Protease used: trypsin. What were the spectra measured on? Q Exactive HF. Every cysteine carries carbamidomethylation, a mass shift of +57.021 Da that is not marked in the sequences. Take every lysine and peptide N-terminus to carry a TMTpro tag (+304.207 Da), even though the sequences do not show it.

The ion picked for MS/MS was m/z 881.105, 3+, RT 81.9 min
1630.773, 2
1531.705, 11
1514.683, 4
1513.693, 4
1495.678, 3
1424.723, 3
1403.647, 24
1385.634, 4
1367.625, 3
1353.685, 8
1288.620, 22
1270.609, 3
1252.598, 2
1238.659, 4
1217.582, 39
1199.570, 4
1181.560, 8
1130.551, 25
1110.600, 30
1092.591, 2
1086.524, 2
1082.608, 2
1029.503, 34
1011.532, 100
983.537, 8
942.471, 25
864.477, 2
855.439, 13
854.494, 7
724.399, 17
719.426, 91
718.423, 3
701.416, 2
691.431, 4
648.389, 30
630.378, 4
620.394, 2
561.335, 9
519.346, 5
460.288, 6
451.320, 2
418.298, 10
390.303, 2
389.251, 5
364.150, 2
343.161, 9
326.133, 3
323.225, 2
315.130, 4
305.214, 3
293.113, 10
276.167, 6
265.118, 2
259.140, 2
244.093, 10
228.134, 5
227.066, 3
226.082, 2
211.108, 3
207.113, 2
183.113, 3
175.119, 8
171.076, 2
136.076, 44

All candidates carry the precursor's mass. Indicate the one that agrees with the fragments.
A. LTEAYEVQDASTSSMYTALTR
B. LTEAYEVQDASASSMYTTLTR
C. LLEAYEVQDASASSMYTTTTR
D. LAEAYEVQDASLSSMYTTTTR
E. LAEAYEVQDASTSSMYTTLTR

A
Matching b and y ions: 24 for A, 18 for B, 3 for C, 3 for D and 4 for E.

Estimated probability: 99%
Fragment ions: 1011.532: b6+, 719.426: b4+, 136.076: immonium Y, 1217.582: y11+, 1029.503: y9+, 1110.600: b7+, 648.389: b3+, 1130.551: y10+, 942.471: y8+, 1403.647: y13+, 1288.620: y12+, 724.399: y6+, 855.439: y7+, 1531.705: y14+, 244.093: internal-QD, 418.298: b1+, 293.113: internal-YE, 561.335: y5+, 343.161: internal-VQD, 175.119: y1+, 1353.685: b9+, 983.537: a6+, 460.288: y4+, 276.167: y2+, 519.346: b2+, 228.134: internal-VQ, 389.251: y3+, 1514.683: y14-NH3+, 315.130: internal-QDA, 1238.659: b8+, 1199.570: y11-H2O+, 1385.634: y13-H2O+, 630.378: b3-H2O+, 1513.693: y14-H2O+, 691.431: a4+, 1424.723: b10+, 1270.609: y12-H2O+, 305.214: whole tag, 701.416: b4-H2O+, 1630.773: y15+, 390.303: a1+, 1092.591: b7-H2O+, 259.140: y2-NH3+, 620.394: a3+, 364.150: internal-EAY, 1082.608: a7+, 864.477: b5-H2O+, 265.118: internal-YT